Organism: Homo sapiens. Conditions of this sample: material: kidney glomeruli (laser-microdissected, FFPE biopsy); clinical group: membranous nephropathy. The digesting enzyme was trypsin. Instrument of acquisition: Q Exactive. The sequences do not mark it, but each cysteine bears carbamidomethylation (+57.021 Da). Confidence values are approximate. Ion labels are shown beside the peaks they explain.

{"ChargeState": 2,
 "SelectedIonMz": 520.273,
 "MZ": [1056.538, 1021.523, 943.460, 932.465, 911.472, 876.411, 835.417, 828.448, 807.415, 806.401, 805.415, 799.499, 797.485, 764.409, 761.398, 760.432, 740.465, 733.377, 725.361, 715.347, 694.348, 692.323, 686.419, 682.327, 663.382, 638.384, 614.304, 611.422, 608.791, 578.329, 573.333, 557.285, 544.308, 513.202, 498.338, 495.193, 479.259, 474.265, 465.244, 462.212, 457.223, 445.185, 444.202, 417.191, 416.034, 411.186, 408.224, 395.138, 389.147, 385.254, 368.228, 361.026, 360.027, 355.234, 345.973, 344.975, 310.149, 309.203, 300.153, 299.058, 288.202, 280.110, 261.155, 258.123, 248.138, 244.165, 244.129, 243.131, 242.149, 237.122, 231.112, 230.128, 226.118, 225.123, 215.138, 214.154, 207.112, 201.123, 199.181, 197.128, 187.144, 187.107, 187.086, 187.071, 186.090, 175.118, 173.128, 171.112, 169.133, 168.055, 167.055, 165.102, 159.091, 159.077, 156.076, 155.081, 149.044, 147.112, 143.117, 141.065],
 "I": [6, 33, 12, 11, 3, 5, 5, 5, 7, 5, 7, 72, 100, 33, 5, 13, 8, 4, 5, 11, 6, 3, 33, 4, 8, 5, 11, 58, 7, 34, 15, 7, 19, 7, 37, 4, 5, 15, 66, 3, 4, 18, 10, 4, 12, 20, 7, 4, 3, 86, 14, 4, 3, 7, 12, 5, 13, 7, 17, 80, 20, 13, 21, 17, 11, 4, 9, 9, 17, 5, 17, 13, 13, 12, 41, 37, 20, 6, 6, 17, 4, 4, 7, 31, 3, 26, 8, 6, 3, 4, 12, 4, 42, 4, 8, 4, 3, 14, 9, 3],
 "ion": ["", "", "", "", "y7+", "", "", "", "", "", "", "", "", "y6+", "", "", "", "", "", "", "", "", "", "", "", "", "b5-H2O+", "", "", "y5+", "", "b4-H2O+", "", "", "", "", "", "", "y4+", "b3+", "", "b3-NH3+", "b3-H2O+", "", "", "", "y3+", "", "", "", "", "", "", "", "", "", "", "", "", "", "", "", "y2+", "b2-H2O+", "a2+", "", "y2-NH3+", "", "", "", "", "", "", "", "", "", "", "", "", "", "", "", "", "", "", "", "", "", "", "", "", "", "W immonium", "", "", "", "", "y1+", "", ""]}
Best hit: QFWIGFNK
Assignment confidence: very high
Modifications: none | Molecular formula: C52H70N12O11 | Share of listed intensity explained: 20% | Bonds covered: 7 of 7 | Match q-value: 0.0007 | Organism: Homo sapiens | Neutral mass: 1038.531 Da | Stretches of unproven order: none